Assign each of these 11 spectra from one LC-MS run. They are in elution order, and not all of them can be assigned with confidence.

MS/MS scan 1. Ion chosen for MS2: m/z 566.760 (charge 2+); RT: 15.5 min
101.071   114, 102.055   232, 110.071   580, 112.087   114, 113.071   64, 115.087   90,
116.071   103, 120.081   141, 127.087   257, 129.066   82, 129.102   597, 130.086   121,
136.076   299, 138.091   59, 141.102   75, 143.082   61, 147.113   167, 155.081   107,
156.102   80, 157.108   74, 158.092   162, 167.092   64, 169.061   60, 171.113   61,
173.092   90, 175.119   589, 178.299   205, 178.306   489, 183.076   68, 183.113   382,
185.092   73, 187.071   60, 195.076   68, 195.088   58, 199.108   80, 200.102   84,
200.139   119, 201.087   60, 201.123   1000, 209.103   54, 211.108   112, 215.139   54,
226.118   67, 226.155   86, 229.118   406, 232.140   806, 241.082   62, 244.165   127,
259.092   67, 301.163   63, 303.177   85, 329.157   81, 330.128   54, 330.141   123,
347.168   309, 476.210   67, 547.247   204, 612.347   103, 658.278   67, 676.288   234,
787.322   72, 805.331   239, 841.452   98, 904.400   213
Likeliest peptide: EVADLEDEGR (unlikely, 35%)
Ions assigned:
ion	m/z
a2	201.123
y2	232.140
y1	175.119
b2	229.118
a1	102.055
y8	904.400
y1-NH3	158.092
immonium R-NH3	112.087
b2-H2O	211.108
y1-H2O	157.108
y4	476.210

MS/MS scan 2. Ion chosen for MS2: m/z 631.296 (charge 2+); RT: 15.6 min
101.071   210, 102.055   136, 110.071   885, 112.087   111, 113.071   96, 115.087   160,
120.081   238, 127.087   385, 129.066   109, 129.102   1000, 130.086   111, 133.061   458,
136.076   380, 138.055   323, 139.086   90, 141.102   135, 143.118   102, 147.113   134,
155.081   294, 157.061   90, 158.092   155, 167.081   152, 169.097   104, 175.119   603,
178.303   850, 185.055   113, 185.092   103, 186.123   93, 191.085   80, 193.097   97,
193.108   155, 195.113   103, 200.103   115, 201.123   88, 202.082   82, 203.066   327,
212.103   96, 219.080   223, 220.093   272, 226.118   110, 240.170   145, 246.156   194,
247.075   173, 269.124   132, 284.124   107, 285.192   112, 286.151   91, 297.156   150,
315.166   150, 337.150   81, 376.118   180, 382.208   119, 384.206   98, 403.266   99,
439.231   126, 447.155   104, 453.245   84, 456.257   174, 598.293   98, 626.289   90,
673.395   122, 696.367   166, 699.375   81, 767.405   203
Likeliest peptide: KGEPGLNAM(ox)GASN (probable, 90%)
Protein: Succinate dehydrogenase [ubiquinone] iron-sulfur subunit, mitochondrial (O3P69_009280, A0AAW0TAL2)
Ions assigned:
ion	m/z
y1	133.061
y2-NH3	203.066
y2	220.093
b8	767.405
b7	696.367
b3	315.166
b3-H2O	297.156
immonium E	102.055
b2-NH3	169.097
b8++	384.206
b2	186.123
y2-H2O	202.082

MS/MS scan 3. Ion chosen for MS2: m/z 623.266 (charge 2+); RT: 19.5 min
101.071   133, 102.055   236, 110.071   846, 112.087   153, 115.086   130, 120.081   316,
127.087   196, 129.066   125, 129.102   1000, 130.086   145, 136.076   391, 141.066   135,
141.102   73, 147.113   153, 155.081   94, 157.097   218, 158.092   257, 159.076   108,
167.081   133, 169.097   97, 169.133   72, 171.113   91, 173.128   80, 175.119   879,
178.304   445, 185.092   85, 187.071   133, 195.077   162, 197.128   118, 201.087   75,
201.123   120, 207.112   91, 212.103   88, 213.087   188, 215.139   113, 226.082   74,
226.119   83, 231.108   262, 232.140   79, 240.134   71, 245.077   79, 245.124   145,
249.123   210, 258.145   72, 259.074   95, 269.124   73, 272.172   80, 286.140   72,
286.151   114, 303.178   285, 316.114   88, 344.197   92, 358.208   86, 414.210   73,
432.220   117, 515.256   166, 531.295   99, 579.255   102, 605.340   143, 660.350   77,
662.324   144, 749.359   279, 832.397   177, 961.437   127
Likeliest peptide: GVEM(ox)SFM(ox)EQR (probable, 85%)
Protein: Tyrosinase copper-binding domain-containing protein (O3P69_020255, A0AAW0TNJ4)
Ions assigned:
ion	m/z
a2	129.102
y1	175.119
immonium F	120.081
y2	303.178
y6-CH4SO	749.359
y1-NH3	158.092
immonium E	102.055
b2	157.097
y4-CH4SO	515.256
immonium R-NH3	112.087
y5-CH4SO	662.324
immonium Q	101.071
y3	432.220
y2-NH3	286.151
y4	579.255
y3-H2O	414.210
b3	286.140
a3	258.145

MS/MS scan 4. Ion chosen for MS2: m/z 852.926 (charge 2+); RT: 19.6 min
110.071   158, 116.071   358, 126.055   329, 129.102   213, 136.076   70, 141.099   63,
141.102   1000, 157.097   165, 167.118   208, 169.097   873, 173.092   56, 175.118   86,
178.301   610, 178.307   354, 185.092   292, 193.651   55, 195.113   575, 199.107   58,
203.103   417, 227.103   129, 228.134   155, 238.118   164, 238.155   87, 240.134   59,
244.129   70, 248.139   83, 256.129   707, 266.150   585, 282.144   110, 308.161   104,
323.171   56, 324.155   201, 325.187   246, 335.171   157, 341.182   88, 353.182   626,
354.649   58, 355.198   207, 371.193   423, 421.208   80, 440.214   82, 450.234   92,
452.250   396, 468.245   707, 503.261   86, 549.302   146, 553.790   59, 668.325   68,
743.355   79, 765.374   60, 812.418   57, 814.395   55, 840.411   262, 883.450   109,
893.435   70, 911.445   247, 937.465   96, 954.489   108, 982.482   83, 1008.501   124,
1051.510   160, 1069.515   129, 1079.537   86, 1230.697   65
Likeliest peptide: APPPEKSETAAASPPASP (confident, 98%)
Protein: Uncharacterized protein (O3P69_005940, A0AAW0U495)
Ions assigned:
ion	m/z
a2	141.102
b2	169.097
y3-H2O	256.129
y5	468.245
y4-H2O	353.182
b3	266.150
int. PP	195.113
y4	371.193
y2	203.103
int. PPEK	452.250
y1	116.071
y2-H2O	185.092
int. PP-CO	167.118
int. PEK	355.198
int. PPE	324.155
int. PPPEK	549.302
int. PE	227.103
b10	1008.501
int. SPP	282.144
b9	937.465
y5-H2O	450.234
a3	238.155
b11	1079.537
b3-H2O	248.139
int. PPPE	421.208
int. TAA	244.129
int. PPEKSE	668.325
int. PE-CO	199.107
int. TA	173.092

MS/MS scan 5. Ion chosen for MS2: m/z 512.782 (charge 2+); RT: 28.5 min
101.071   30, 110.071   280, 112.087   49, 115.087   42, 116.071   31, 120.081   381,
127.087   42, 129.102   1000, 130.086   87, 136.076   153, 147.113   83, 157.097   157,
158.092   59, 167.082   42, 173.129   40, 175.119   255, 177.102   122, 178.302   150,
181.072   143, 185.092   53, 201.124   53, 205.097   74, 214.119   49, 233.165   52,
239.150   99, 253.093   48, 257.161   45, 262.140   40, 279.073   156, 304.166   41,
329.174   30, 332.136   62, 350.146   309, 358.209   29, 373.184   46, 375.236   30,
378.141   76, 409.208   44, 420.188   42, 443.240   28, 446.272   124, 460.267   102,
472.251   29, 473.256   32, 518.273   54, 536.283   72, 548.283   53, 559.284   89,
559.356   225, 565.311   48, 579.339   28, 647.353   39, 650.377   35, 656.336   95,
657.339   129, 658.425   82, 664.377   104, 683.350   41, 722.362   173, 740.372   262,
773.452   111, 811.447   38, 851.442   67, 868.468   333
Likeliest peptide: GVGFVRFDK (confident, 98%)
Ions assigned:
ion	m/z
a2	129.102
immonium F	120.081
y7	868.468
b2	157.097
y5	664.377
int. GFVR	460.267
y1-NH3	130.086
y1	147.113
y7-NH3	851.442
int. VRFD	518.273
y4-NH3	548.283
b3	214.119
immonium R-NH3	112.087
y4	565.311
y3	409.208
int. VGF	304.166
y2	262.140
y5-NH3	647.353
y6	811.447

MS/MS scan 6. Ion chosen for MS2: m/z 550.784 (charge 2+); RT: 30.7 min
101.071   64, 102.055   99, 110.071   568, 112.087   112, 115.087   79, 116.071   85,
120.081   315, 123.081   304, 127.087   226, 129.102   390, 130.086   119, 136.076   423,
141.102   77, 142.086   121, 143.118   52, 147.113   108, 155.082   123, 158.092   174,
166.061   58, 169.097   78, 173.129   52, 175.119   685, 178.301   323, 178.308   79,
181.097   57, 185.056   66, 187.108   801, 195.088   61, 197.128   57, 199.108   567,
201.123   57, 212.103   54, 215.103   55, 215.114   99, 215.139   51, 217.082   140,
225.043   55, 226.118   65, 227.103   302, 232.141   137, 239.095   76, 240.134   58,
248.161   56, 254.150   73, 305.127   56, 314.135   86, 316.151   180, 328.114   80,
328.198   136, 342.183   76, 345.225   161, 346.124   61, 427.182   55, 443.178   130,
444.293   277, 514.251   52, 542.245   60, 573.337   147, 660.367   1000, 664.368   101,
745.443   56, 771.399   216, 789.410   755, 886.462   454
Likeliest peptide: DVPESEVLGR (confident, 99%)
Protein: Oxaloacetate tautomerase FAHD1, mitochondrial (O3P69_014703, A0AAW0U285)
Ions assigned:
ion	m/z
y6	660.367
a2	187.108
y7	789.410
y1	175.119
int. PE-CO	199.108
y8	886.462
int. PE	227.103
y4	444.293
y7-H2O	771.399
int. SEV	316.151
y1-NH3	158.092
y3	345.225
y5	573.337
int. ES	217.082
y2	232.141
y3-NH3	328.198
int. PESE	443.178
immonium R-NH3	112.087
immonium E	102.055
y2-NH3	215.114
int. PES	314.135
int. ESE-H2O	328.114
int. ESE	346.124
int. PESEV	542.245
int. VP	197.128
b2	215.103

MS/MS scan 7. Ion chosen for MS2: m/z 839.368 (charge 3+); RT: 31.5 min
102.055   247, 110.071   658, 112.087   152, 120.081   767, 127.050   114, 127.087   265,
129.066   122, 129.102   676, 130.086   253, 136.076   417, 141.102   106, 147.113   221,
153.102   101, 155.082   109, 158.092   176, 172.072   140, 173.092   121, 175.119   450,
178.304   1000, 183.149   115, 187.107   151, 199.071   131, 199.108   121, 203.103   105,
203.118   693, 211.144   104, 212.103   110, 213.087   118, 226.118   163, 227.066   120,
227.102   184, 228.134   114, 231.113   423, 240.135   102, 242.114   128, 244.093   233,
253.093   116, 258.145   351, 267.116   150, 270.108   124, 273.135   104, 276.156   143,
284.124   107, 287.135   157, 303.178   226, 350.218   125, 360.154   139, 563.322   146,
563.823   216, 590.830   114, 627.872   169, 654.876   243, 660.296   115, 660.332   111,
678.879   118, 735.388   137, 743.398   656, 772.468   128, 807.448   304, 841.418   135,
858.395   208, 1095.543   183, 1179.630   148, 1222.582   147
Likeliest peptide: not identified

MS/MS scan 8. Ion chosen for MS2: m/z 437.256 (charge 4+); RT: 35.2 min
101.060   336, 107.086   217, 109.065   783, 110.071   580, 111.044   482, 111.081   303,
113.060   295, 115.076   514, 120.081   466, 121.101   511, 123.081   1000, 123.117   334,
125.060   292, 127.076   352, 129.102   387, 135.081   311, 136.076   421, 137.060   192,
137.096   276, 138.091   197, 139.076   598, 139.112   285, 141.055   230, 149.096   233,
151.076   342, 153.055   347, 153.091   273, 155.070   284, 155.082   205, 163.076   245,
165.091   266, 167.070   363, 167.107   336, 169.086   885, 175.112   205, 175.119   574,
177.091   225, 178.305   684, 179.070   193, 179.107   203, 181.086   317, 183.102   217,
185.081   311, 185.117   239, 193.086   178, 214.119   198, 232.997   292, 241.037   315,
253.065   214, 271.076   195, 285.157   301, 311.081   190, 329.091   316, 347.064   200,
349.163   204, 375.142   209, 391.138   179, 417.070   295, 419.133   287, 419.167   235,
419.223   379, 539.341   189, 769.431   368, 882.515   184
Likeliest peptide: VNAVNPGVIITEVHKR (probable, 85%)
Protein: Ketoreductase domain-containing protein (O3P69_001147, A0AAW0UNY0)
Ions assigned:
ion	m/z
immonium H	110.071
y1	175.119
y6	769.431
b3	285.157
b2	214.119
y4	539.341
y7	882.515

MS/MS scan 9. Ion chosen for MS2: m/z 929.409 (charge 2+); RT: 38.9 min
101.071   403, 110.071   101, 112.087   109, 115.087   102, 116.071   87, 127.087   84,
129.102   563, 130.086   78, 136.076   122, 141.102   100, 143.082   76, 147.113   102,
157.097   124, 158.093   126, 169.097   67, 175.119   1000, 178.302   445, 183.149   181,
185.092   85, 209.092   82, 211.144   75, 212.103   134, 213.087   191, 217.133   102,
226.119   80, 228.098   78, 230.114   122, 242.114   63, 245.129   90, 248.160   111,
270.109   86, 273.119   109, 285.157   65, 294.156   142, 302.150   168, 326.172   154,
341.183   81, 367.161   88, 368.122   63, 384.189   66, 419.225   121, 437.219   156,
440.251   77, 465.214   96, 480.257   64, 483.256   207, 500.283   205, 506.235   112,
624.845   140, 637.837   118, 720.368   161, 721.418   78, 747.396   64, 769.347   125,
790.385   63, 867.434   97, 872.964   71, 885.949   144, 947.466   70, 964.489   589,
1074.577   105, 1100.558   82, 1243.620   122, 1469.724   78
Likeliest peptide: no reliable match

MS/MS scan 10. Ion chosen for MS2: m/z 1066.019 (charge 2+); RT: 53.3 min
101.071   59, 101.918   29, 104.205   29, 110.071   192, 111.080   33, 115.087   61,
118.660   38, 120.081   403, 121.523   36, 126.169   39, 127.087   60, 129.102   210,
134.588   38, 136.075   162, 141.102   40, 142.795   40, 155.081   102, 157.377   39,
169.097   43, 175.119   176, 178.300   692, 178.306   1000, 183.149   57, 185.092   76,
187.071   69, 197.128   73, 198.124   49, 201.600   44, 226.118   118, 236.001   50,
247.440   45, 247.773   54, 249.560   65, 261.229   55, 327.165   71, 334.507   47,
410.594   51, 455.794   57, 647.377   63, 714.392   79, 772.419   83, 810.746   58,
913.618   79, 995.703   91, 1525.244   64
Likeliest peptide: none found

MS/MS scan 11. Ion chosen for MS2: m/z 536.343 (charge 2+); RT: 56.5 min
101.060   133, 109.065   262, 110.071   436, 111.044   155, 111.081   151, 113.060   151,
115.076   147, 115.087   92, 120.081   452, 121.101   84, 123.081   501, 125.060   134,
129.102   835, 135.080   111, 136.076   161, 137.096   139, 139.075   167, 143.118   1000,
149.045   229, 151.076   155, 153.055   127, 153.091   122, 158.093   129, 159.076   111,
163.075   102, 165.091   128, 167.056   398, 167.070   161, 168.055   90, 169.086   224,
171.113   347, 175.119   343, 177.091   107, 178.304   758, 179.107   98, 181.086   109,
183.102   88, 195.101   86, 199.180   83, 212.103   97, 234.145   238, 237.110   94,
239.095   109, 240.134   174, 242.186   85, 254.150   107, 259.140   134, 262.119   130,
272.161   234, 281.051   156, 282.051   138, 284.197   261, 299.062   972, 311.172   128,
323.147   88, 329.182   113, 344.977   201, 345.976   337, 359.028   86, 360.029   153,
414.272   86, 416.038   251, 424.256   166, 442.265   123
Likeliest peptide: AVSALLGLIKS (possible, 55%)
Ions assigned:
ion	m/z
a2	143.118
b2	171.113
y2	234.145
b3-H2O	240.134
b5-H2O	424.256
b4-H2O	311.172
b5	442.265
b4	329.182
a5	414.272

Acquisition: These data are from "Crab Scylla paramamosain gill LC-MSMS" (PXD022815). The origin of the sample is Scylla paramamosain. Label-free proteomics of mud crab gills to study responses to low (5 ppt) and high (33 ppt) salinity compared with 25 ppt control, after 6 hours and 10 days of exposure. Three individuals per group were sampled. Digestion: trypsin. The mass spectrometer used was Orbitrap Fusion Lumos, with HCD as the fragmentation method.